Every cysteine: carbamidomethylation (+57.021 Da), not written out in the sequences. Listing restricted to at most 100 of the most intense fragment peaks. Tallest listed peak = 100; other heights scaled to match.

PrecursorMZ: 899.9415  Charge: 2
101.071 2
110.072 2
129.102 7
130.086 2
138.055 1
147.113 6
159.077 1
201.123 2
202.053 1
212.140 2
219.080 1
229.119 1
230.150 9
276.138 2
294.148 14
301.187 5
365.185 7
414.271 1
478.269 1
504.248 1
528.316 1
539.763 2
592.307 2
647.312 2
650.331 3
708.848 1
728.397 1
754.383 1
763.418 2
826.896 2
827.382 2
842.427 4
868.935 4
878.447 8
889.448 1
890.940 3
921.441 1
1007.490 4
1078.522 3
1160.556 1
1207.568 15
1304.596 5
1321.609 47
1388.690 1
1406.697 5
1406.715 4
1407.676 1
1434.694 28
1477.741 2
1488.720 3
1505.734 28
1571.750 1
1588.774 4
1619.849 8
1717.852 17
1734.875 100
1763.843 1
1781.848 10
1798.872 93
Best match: DLQHRLDEAENLAM(ox)K
ID confidence: near certain
Chemical formula: C74H123N23O27S | Precursor error: +0.3 ppm | Intensity explained: 68% | Bonds covered: 12 of 14 | Precursor neutral mass: 1797.868 Da | Order taken from the database: Q3-R5
Assignments: 147.113 = y1; 294.148 = y2; 365.185 = y3; 478.269 = y4; 592.307 = y5; 921.441 = y8; 842.427 = y14²⁺; 229.119 = b2; 650.331 = b5; 763.418 = b6; 878.447 = b7; 1007.490 = b8; 504.248 = b8²⁺; 1078.522 = b9; 539.763 = b9²⁺; 1207.568 = b10; 1321.609 = b11; 1434.694 = b12; 1505.734 = b13; 129.102 = y1-H2O; 130.086 = y1-NH3; 230.150 = y2-CH4SO; 276.138 = y2-H2O; 301.187 = y3-CH4SO; 414.271 = y4-CH4SO; 528.316 = y5-CH4SO; 728.397 = y7-CH4SO; 1619.849 = y14-CH4SO; 1304.596 = b11-NH3; 708.848 = b12-H2O²⁺; 1588.774 = b14-CH4SO; 201.123 = a2; 1406.697 = a12; 1477.741 = a13; 890.940 = precursor-H2O²⁺; 1798.872 = precursor; 219.080 = int AM(ox); 101.071 = Imm-Q; 110.072 = Imm-H

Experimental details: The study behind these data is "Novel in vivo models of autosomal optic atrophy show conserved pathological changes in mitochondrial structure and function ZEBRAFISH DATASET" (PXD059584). The sample material stems from Danio rerio. Conditions of this sample: material: larval heads. The digestion used trypsin. The spectra were recorded on Q Exactive. These are deconvoluted peaks, so an ion of higher charge, the precursor included, can appear at its 1+ m/z.